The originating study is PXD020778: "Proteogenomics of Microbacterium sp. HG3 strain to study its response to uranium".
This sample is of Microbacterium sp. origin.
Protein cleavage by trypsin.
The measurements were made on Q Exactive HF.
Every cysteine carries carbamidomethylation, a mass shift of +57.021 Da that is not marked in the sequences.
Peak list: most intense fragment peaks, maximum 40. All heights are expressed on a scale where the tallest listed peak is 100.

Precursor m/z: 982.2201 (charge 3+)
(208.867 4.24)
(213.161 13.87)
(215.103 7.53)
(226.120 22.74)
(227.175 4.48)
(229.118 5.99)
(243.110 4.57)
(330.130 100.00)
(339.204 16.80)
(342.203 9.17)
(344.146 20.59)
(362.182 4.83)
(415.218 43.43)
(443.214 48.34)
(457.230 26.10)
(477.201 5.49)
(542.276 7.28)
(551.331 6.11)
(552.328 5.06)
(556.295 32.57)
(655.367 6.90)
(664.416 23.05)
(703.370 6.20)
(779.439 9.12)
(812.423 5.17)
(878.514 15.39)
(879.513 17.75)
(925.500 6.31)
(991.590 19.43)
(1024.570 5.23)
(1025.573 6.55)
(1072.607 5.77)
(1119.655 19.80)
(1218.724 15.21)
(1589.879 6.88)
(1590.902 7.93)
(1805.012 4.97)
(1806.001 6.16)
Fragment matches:
551.331: y4
664.416: y5
779.439: y6
878.514: y7
991.590: y8
1119.655: y9
1218.724: y10
1589.879: y13
1805.012: y15
215.103: b2
330.130: b3
443.214: b4
556.295: b5
655.367: b6
1025.573: b18-NH3 2+
415.218: a4
213.161: internal-IV
226.120: internal-PQ
227.175: internal-II
229.118: internal-DI
339.204: internal-PQL
342.203: internal-DII
344.146: internal-DDI
457.230: internal-DDII
1806.001: y15 isotope
Call: VDDIIVFPQLSKEELVQIVDLFTKR [firm]
Mods: none
Monoisotopic mass: 2943.6321 Da
Precursor mass error: +2.2 ppm
Share of listed intensity explained: 85%
Cleavages seen: 14 of 24
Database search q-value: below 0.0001
Measured neutral mass: 2943.638 Da
Order not shown by the fragments: V1-D2, F7-L10, S11-K12, E13-L15, F22-R25